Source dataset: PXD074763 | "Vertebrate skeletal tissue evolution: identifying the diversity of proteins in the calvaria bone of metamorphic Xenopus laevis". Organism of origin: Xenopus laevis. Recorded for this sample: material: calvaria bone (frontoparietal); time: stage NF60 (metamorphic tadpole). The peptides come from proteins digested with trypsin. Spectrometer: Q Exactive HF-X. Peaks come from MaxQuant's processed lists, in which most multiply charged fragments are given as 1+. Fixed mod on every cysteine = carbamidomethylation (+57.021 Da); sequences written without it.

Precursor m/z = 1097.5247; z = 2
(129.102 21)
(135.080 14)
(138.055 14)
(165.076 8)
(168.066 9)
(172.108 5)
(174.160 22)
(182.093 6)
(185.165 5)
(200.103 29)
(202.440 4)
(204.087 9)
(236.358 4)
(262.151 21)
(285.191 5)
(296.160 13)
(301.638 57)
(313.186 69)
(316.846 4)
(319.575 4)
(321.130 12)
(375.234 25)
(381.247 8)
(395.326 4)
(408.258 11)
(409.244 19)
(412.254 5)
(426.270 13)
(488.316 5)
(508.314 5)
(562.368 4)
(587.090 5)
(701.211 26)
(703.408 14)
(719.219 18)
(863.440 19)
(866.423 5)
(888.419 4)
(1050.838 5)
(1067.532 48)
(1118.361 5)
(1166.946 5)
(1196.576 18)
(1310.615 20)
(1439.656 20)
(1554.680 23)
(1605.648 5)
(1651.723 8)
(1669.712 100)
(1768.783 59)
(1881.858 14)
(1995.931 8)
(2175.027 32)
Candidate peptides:
1. QALLVDDENEGFCGGTILSR - high
Mods: only the fixed ones
Calculated monoisotopic mass: 2193.0372 Da
Bonds covered: 14 of 19
Ions assigned: 172.108 is a2, 182.093 is b2-H2O, 200.103 is b2, 262.151 is y2, 285.191 is a3, 296.160 is b3-NH3, 313.186 is b3, 375.234 is y3, 408.258 is b4-H2O, 409.244 is b4-NH3, 426.270 is b4, 488.316 is y4, 508.314 is b5-NH3, 703.408 is y7, 863.440 is y8, 866.423 is b8-H2O, 1067.532 is y10, 1196.576 is y11, 1310.615 is y12, 1439.656 is y13, 1554.680 is y14, 1669.712 is y15, 1768.783 is y16, 1881.858 is y17